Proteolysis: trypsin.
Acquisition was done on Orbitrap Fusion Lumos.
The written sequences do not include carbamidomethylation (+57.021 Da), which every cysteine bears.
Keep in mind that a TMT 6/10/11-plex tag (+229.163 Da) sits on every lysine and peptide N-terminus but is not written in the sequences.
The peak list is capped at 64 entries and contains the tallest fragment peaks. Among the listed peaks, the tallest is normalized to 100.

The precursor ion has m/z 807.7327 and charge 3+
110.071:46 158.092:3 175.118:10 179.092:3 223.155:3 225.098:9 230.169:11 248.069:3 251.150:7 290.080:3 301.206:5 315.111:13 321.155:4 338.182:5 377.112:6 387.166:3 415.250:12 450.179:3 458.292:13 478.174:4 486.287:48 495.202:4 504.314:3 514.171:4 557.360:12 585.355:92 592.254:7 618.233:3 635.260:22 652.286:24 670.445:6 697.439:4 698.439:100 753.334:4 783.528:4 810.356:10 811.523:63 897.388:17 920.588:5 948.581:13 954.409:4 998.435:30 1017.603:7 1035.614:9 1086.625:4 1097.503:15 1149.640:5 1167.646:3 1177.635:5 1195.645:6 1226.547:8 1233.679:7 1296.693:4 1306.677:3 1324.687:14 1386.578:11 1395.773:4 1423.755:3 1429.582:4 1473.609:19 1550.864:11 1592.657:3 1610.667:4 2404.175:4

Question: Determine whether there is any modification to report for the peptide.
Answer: None.

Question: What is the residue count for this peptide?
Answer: It contains 20 residues.

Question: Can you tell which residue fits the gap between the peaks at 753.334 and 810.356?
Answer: With a residue mass of 57.021, glycine (G) matches the gap of 57.022.

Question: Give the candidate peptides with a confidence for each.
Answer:
* ANAVLLHSCEVTSGTPGCYR (99%)

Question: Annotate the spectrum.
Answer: 175.118 = y1 | 338.182 = y2 | 652.286 = y5 | 753.334 = y6 | 810.356 = y7 | 897.388 = y8 | 998.435 = y9 | 1097.503 = y10 | 1226.547 = y11 | 1386.578 = y12 | 1473.609 = y13 | 1610.667 = y14 | 301.206 = b1 | 415.250 = b2 | 486.287 = b3 | 585.355 = b4 | 698.439 = b5 | 811.523 = b6 | 948.581 = b7 | 1035.614 = b8 | 1195.645 = b9 | 1324.687 = b10 | 1423.755 = b11 | 158.092 = y1-NH3 | 321.155 = y2-NH3 | 635.260 = y5-NH3 | 1592.657 = y14-H2O | 1017.603 = b8-H2O | 1177.635 = b9-H2O | 1306.677 = b10-H2O | 458.292 = a3 | 557.360 = a4 | 670.445 = a5 | 783.528 = a6 | 920.588 = a7 | 1167.646 = a9 | 1296.693 = a10 | 223.155 = internal LH-CO | 225.098 = internal HS | 248.069 = internal SC | 251.150 = internal LH | 290.080 = internal CE | 315.111 = internal PGC | 377.112 = internal SCE | 478.174 = internal PGCY | 514.171 = internal HSCE | 110.071 = immonium H | 230.169 = tag ion

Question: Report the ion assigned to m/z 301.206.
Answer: The signal at m/z 301.206 corresponds to b1, namely the first residue (A), charge 1+.

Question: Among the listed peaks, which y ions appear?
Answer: y1, y2, y5, y6, y7, y8, y9, y10, y11, y12, y13 and y14.

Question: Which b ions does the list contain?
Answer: b1, b2, b3, b4, b5, b6, b7, b8, b9, b10 and b11.